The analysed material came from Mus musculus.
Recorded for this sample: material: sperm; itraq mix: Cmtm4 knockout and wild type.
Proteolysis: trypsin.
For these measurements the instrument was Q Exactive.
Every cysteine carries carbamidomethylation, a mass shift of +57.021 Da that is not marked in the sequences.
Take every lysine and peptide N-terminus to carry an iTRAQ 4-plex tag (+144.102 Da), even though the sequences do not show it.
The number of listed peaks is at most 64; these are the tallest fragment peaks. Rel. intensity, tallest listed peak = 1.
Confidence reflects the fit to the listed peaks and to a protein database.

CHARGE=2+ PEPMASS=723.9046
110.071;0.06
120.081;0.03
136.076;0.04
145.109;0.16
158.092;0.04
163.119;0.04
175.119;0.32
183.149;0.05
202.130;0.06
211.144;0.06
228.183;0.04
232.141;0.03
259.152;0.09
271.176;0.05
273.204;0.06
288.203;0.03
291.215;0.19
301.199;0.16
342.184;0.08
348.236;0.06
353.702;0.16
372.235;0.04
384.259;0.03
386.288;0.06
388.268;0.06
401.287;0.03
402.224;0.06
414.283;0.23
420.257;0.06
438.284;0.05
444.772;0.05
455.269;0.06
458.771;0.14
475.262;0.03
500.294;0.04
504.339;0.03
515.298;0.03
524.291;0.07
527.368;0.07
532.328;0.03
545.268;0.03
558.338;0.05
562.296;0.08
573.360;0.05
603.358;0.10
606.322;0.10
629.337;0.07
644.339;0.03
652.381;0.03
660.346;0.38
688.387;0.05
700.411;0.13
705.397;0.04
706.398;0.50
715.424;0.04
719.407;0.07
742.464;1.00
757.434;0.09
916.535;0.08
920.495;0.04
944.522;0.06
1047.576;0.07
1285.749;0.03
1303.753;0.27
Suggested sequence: NLQEVLGEEK (confidence 0.90)
Formula: C57[13C]6H107N15[15N]2O21
Error: -1.6 ppm
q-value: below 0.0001
Protein match: Tyrosine--tRNA ligase, cytoplasmic (Yars1, Q91WQ3)
Protein positions: 17-26
Taxon: Mus musculus
Precursor neutral mass: 1445.795 Da
Residues the ladder does not order: G7-E8
Fragment assignments:
110.071;0.06 unknown
120.081;0.03 unknown
136.076;0.04 unknown
145.109;0.16 whole tag
158.092;0.04 unknown
163.119;0.04 unknown
175.119;0.32 unknown
183.149;0.05 unknown
202.130;0.06 unknown
211.144;0.06 unknown
228.183;0.04 unknown
232.141;0.03 unknown
259.152;0.09 b1
271.176;0.05 unknown
273.204;0.06 y1-18
288.203;0.03 unknown
291.215;0.19 y1
301.199;0.16 unknown
342.184;0.08 unknown
348.236;0.06 unknown
353.702;0.16 unknown
372.235;0.04 b2
384.259;0.03 unknown
386.288;0.06 unknown
388.268;0.06 unknown
401.287;0.03 unknown
402.224;0.06 unknown
414.283;0.23 unknown
420.257;0.06 y2
438.284;0.05 unknown
444.772;0.05 unknown
455.269;0.06 unknown
458.771;0.14 unknown
475.262;0.03 unknown
500.294;0.04 b3
504.339;0.03 unknown
515.298;0.03 unknown
524.291;0.07 unknown
527.368;0.07 unknown
532.328;0.03 unknown
545.268;0.03 unknown
558.338;0.05 unknown
562.296;0.08 unknown
573.360;0.05 unknown
603.358;0.10 unknown
606.322;0.10 y4
629.337;0.07 b4
644.339;0.03 unknown
652.381;0.03 unknown
660.346;0.38 unknown
688.387;0.05 unknown
700.411;0.13 unknown
705.397;0.04 unknown
706.398;0.50 unknown
715.424;0.04 unknown
719.407;0.07 y5
742.464;1.00 unknown
757.434;0.09 unknown
916.535;0.08 unknown
920.495;0.04 unknown
944.522;0.06 unknown
1047.576;0.07 unknown
1285.749;0.03 unknown
1303.753;0.27 unknown